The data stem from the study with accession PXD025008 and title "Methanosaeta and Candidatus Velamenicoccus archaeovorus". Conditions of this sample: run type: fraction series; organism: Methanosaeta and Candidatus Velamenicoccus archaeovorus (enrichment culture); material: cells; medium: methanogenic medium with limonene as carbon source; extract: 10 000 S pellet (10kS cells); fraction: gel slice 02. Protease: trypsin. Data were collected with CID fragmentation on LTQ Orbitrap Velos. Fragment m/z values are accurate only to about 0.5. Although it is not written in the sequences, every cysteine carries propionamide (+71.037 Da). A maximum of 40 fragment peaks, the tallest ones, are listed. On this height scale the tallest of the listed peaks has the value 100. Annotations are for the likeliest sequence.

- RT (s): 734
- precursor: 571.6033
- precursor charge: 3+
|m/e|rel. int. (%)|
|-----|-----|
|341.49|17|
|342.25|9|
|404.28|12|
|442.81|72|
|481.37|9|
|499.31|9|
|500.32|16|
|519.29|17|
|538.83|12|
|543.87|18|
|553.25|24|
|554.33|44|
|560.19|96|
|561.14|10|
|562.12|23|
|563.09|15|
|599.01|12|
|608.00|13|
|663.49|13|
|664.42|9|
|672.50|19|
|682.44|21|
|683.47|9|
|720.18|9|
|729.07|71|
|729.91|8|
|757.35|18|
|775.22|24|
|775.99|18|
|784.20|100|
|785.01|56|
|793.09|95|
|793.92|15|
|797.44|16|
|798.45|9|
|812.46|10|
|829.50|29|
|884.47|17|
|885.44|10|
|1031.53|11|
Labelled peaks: 404.28 y3 +KEK, 519.29 y4 +D, 682.44 y5 +Y, 797.44 y6 +D, 884.47 y7 +S, 442.81 y7++, 500.32 y8++ +D, 543.87 y9++ +S, 608.00 y10++ +Q, 672.50 y11++ +E, 729.07 y12++ +I, 793.09 y13++ +Q, 499.31 b4, 829.50 b7 +QSD, 1031.53 b9 +SD, 784.20 b13++, 599.01 y10-H2O++, 663.49 y11-H2O++, 481.37 b4-H2O, 683.47 y5 iso1, 798.45 y6 iso1, 885.44 y7 iso1
Proposed sequence: KQIEQSDSDYDKEK
Confidence: 99%
Modified residues: none; Molecular formula: C71H113N19O30; Monoisotopic mass: 1711.7901 Da; Explained intensity: 59%; Bond coverage: 12 of 13; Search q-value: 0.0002; Order not shown by the fragments: K12-E13